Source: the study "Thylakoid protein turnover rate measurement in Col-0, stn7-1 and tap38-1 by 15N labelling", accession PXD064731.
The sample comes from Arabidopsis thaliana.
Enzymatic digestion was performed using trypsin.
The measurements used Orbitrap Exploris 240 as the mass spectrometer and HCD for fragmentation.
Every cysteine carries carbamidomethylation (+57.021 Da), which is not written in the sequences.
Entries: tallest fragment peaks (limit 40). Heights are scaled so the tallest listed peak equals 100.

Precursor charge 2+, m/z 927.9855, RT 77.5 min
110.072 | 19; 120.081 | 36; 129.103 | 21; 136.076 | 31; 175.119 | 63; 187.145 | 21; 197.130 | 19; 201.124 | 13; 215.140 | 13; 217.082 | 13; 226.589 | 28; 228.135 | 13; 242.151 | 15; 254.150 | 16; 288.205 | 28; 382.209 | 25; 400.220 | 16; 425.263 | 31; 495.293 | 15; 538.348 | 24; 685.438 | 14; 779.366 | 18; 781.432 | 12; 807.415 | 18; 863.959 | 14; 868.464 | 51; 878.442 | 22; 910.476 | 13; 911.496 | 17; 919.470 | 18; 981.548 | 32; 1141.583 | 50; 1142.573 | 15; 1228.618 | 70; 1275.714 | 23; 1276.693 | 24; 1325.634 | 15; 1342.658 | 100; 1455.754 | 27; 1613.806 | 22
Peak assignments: 175.119 is y1+; 288.205 is y2+; 425.263 is y3+; 538.348 is y4+; 781.432 is y6+; 868.464 is y7+; 981.548 is y8+; 1141.583 is y9+; 1228.618 is y10+; 1342.658 is y11+; 1455.754 is y12+; 1613.806 is y14+; 807.415 is y14++; 863.959 is y15++; 242.151 is b3+; 400.220 is b5+; 1325.634 is y11-NH3+; 382.209 is b5-H2O+; 495.293 is b6-H2O+; 919.470 is parent-NH3++; 187.145 is internal TL-CO; 197.130 is internal TL-H2O; 201.124 is internal LS; 215.140 is internal TL; 228.135 is internal LN; 110.072 is Imm-H
Interpretation: GAIGTLNSCLSNELHLR (99%)
Chemical formula: C77H131N25O26S
Mass error: +7.9 ppm
Matched intensity: 72%
Bond coverage: 13 of 16
From protein: ATP synthase subunit b, chloroplastic (atpF, P56759)
Termini: one end was not made by the enzyme